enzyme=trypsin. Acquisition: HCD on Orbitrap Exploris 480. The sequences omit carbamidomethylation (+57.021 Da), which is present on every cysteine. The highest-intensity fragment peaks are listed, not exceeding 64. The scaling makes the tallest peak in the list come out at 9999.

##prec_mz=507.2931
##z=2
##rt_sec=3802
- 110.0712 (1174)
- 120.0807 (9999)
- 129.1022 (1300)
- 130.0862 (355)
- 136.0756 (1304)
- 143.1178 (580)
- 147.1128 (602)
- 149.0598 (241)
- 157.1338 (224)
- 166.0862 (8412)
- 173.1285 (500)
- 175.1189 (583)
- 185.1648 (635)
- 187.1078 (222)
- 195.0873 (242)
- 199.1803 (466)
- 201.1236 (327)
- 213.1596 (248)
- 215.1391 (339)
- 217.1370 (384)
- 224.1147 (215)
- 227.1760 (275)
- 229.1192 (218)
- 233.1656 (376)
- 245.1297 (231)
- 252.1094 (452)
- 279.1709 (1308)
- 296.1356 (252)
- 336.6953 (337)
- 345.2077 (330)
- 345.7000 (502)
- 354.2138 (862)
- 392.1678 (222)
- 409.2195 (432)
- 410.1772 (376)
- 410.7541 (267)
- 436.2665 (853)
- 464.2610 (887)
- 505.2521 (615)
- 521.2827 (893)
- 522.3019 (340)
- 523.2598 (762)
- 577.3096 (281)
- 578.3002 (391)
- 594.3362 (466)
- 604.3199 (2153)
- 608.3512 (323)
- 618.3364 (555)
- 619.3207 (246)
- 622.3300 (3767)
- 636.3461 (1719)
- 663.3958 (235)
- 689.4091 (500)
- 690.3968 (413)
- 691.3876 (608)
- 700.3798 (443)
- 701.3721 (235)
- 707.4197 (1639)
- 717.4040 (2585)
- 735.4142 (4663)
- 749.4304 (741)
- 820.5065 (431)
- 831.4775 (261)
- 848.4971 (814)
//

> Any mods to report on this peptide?
Nope.

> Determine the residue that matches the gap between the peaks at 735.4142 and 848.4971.
The gap is 113.0829, which matches leucine or isoleucine (L/I), residue mass 113.0841.

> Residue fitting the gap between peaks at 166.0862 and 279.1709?
It works out to 113.0847, which fits leucine or isoleucine (L/I) (residue mass 113.0841).

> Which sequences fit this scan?
VLNHGTLLF
Confidence: very high

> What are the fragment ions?
166.0862: y1 +F, 279.1709: y2 +L, 213.1596: b2 +VL, 464.2610: b4 +NH, 521.2827: b5 +G, 622.3300: b6 +T, 735.4142: b7 +L, 848.4971: b8 +L, 604.3199: b6-18, 717.4040: b7-18, 831.4775: b8-17, 185.1648: a2, 436.2665: a4, 594.3362: a6, 707.4197: a7, 820.5065: a8, 195.0873: int(HG), 199.1803: int(LL-28), 215.1391: int(TL), 224.1147: int(NH-28), 227.1760: int(LL), 252.1094: int(NH), 296.1356: int(HGT), 409.2195: int(HGTL), 410.1772: int(NHGT), 110.0712: imm H, 120.0807: imm F

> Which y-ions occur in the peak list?
y1 and y2.

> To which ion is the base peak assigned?
Peak m/z 120.0807 -> imm F: the immonium ion of phenylalanine.

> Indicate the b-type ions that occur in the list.
b2, b4, b5, b6, b7 and b8.

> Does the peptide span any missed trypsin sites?
Zero.